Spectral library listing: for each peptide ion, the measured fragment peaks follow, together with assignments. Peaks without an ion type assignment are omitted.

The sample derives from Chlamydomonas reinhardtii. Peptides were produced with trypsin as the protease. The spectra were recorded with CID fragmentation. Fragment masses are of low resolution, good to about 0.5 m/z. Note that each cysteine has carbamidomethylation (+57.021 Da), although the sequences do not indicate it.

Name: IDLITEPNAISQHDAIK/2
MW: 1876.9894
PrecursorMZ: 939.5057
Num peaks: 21
342.18 56 b3
583.32 45 y5
597.46 86 y11++
667.42 78 b6-H2O
685.41 61 b6
712.55 161 y13++
768.84 53 y14++
798.46 224 y7
799.44 87 y7 isotope
825.69 254 y15++
911.54 89 y8
982.56 37 y9
1175.64 51 y11-H2O
1176.64 76 y11-NH3
1193.66 999 y11
1194.65 683 y11 isotope
1305.71 36 y12-NH3
1322.70 146 y12
1323.68 116 y12 isotope
1423.74 236 y13
1424.75 218 y13 isotope
Probability correct: 99%

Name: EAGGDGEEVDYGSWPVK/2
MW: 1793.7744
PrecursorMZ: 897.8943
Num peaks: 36
343.20 258 y3
412.19 68 b5-H2O
529.34 156 y4
598.22 157 b7-H2O
616.25 133 b7
673.38 441 y6
727.25 261 b8-H2O
728.21 61 b8-H2O isotope
745.28 90 b8
789.07 56 y15-H2O++
798.01 310 y15++
826.35 181 b9-H2O
827.38 88 b9-H2O isotope
836.46 370 y7
837.42 102 y7 isotope
844.38 135 b9
941.34 62 b10-H2O
951.46 999 y8
952.44 316 y8 isotope
959.39 101 b10
1050.59 468 y9
1051.54 178 y9 isotope
1104.38 90 b11-H2O
1122.43 108 b11
1161.60 99 y10-H2O
1179.60 612 y10
1180.53 262 y10 isotope
1248.56 55 b13-H2O
1266.59 57 b13
1308.64 73 y11
1365.64 318 y12
1366.64 140 y12 isotope
1434.52 113 b14-H2O
1452.57 216 b14
1453.60 71 b14 isotope
1480.74 66 y13
Probability correct: 99%

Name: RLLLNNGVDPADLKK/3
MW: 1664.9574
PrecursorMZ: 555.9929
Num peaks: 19
362.92 140 b6++
383.18 268 b3
391.47 562 b7++
393.99 176 y7++
485.29 149 y4-H2O
489.43 128 b9-H2O++
496.39 273 b4
503.39 124 y4
546.57 728 b10++
610.48 209 b5
671.42 674 y6
672.42 192 y6 isotope
781.43 486 b7
782.39 257 b7 isotope
786.43 999 y7
787.42 353 y7 isotope
880.45 196 b8
995.54 409 b9
996.54 223 b9 isotope
Probability correct: 99%

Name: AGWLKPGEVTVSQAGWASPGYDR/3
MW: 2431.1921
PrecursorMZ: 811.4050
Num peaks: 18
607.37 304 y5
608.40 111 y5 isotope
694.41 329 y6
695.37 131 y6 isotope
713.18 134 b14++
765.43 158 y7
766.47 83 y7 isotope
768.88 999 y21+++
869.79 93 b17++
904.65 121 b18-H2O++
913.72 182 b18++
938.61 30 b9
951.43 75 y8
952.47 41 y8 isotope
1008.46 167 y9
1009.48 100 y9 isotope
1079.52 46 y10
1080.53 28 y10 isotope
Probability correct: 99%

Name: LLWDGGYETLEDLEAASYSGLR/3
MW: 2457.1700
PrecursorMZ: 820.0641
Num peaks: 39
345.33 341 y3
432.38 379 y4
595.48 724 y5
596.49 204 y5 isotope
664.42 80 y6-H2O
682.54 916 y6
683.51 309 y6 isotope
696.98 82 b12++
735.53 102 y7-H2O
744.70 85 b13-H2O++
753.59 732 y7 or b13++
777.27 79 a7
805.52 140 b7
806.59 200 y8-H2O
844.69 107 b15-H2O++
853.47 534 b15++
889.22 999 b16++
923.71 429 b17-H2O++
932.78 670 b17++
934.46 239 b8
935.49 143 b8 isotope
953.54 235 y9
954.46 110 y9 isotope
1005.26 717 b18-H2O++
1035.50 109 b9
1048.75 100 b19-H2O++ or y10-H2O
1057.81 772 b19++
1077.28 170 b20-H2O++
1107.73 216 y20-H2O++
1116.81 182 y20++
1142.87 195 b21++
1148.59 186 b10
1149.57 99 b10 isotope
1277.61 155 b11
1278.59 128 b11 isotope
1392.65 296 b12
1393.62 244 b12 isotope
1505.70 96 b13
1634.79 78 b14
Probability correct: 99%

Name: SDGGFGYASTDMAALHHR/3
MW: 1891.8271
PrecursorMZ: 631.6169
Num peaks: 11
464.29 67 b5
545.45 198 y15+++ or y4-NH3
569.87 98 y10++
595.37 89 b12++
605.59 346 y11++
687.29 358 y12++
715.54 999 y13++
789.13 286 y14++
817.60 132 y15++
845.83 331 y16++
859.80 53 b17++
Probability correct: 99%